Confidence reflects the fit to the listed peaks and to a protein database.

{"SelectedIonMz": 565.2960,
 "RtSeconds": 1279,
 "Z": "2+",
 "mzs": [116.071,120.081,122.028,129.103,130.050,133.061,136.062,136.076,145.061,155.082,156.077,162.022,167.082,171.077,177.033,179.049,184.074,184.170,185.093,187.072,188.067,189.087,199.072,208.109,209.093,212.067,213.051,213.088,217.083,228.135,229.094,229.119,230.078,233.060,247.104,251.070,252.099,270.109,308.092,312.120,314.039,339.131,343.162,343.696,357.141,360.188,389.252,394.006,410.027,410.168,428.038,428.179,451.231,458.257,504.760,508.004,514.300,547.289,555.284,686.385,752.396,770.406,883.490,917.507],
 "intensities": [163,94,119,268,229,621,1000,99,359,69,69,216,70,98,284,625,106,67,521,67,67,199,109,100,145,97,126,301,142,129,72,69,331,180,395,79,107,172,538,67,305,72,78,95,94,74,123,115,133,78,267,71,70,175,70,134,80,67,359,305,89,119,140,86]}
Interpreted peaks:
  133.061 y1 +N
  247.104 y2 +N
  360.188 y3 +L
  917.507 y9
  213.088 b2 +DP
  270.109 b3 +G
  357.141 b4 +S
  428.179 b5 +A
  770.406 b8 +KTI
  883.490 b9 +L
  229.094 y2-18
  230.078 y2-17
  343.162 y3-17
  252.099 b3-18
  339.131 b4-18
  410.168 b5-18
  752.396 b8-18
  185.093 a2
Top candidate: DPGSAKTILNN - confident
Modifications: none; Molecular formula: C47H80N14O18; Intensity explained: 29%; Backbone bonds with an ion: 7 of 10; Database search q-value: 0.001; Source protein: Carbonic anhydrase 3 (Ca3, P16015); Organism: Mus musculus; Observed mass: 1128.577 Da

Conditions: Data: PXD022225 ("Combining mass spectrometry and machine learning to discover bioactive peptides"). The sample originates from Mus musculus. Recorded for this sample: material: liver; strain: C57BL/KS; genotype: Lepr db/+; health: lean control; time: age 15 weeks. The peptides went into the measurement without being digested by a protease. The technique used to fragment the peptides was HCD.